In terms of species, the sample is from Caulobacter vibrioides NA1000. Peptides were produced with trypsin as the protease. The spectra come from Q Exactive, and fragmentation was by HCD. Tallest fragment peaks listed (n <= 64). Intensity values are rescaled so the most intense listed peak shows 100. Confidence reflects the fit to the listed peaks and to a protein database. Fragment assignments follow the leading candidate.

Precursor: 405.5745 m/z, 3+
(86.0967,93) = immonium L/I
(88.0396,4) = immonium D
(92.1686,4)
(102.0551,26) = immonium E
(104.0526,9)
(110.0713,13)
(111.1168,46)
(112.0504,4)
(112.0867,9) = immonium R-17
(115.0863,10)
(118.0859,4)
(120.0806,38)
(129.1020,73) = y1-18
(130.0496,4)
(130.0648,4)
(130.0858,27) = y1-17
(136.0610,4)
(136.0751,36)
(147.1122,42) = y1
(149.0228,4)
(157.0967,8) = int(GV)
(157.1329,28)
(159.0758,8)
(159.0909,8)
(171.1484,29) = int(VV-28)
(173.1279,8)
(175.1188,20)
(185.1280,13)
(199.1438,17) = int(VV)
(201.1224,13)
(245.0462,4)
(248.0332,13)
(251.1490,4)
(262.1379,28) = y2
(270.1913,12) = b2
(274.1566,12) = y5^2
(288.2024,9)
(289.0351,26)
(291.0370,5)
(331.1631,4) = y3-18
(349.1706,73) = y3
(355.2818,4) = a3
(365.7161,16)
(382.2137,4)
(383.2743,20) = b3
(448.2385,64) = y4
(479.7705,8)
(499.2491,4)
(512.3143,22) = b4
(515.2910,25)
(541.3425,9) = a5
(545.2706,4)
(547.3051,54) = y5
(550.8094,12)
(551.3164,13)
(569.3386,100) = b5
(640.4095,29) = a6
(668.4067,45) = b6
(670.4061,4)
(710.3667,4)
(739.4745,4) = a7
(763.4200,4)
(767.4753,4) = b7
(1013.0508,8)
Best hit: RILEGVVVSDK - very strong
Mods: none
Chemical formula: C53H95N15O17
Calculated monoisotopic mass: 1213.7030 Da
Error: -1.1 ppm
From protein: Small ribosomal subunit protein uS17 (rpsQ, B8H4E3)
Taxon: Caulobacter vibrioides
Residues the ladder does not order: R1-I2